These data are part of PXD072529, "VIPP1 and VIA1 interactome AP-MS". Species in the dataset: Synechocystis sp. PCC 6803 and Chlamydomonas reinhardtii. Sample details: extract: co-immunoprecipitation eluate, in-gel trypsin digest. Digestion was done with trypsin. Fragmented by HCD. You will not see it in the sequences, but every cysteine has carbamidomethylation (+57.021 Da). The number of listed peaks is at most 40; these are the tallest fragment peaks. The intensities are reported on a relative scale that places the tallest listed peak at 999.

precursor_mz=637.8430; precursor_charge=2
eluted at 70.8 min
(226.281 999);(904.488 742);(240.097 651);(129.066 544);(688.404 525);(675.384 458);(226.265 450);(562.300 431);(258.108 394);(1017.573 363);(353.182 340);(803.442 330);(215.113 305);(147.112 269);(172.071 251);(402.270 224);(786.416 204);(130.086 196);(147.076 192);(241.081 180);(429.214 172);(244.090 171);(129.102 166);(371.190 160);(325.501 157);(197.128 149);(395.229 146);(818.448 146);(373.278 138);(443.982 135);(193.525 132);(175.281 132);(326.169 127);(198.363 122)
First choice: EQLTQLCAALK (confident, 99%)
Modifications: only the fixed ones
Chemical formula: C54H95N15O18S
Calculated mass: 1273.6700 Da
Precursor error: +1.1 ppm
Explained intensity: 51%
Organism: Chlamydomonas reinhardtii
Observed mass: 1273.671 Da
Order not shown by the fragments: E1-Q2, A8-L10
Fragment assignments:
129.102	y_1-H2O
130.086	y_1-NH3
147.112	y_1
240.097	b_2-H2O
241.081	b_2-NH3
258.108	b_2
353.182	b_3-H2O
371.190	b_3
402.270	y_4
562.300	y_5
675.384	y_6
786.416	y_7-NH3
803.442	y_7
904.488	y_8
1017.573	y_9